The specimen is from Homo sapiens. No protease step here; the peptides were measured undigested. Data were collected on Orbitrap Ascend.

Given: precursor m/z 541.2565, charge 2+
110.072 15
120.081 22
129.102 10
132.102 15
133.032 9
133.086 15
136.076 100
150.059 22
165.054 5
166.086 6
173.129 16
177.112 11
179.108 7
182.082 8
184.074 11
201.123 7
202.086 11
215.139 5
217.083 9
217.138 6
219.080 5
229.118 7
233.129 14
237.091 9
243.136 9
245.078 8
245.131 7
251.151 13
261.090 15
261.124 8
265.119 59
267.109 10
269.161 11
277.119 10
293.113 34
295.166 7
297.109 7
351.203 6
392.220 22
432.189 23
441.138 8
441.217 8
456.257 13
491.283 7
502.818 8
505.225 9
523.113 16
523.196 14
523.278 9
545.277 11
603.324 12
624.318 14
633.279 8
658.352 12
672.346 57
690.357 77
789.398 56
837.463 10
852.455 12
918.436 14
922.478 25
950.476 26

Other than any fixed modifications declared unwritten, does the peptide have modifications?
Modifications to report: none.

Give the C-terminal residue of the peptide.
F (phenylalanine).

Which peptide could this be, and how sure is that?
YEMILHEF (prob. 99%)

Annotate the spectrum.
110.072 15 immonium H
120.081 22 immonium F
129.102 10 unassigned
132.102 15 unassigned
133.032 9 unassigned
133.086 15 unassigned
136.076 100 immonium Y
150.059 22 unassigned
165.054 5 unassigned
166.086 6 y(1)+
173.129 16 unassigned
177.112 11 unassigned
179.108 7 unassigned
182.082 8 unassigned
184.074 11 unassigned
201.123 7 unassigned
202.086 11 unassigned
215.139 5 unassigned
217.083 9 unassigned
217.138 6 unassigned
219.080 5 unassigned
229.118 7 unassigned
233.129 14 unassigned
237.091 9 unassigned
243.136 9 unassigned
245.078 8 unassigned
245.131 7 unassigned
251.151 13 unassigned
261.090 15 unassigned
261.124 8 unassigned
265.119 59 a(2)+
267.109 10 unassigned
269.161 11 unassigned
277.119 10 y(2)-H2O+
293.113 34 b(2)+
295.166 7 unassigned
297.109 7 unassigned
351.203 6 unassigned
392.220 22 unassigned
432.189 23 y(3)+
441.138 8 unassigned
441.217 8 unassigned
456.257 13 unassigned
491.283 7 unassigned
502.818 8 unassigned
505.225 9 unassigned
523.113 16 unassigned
523.196 14 unassigned
523.278 9 unassigned
545.277 11 y(4)+
603.324 12 unassigned
624.318 14 unassigned
633.279 8 unassigned
658.352 12 y(5)+
672.346 57 unassigned
690.357 77 unassigned
789.398 56 y(6)+
837.463 10 unassigned
852.455 12 unassigned
918.436 14 y(7)+
922.478 25 unassigned
950.476 26 unassigned

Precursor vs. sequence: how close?
Computed m/z 541.2548, giving +3.2 ppm error.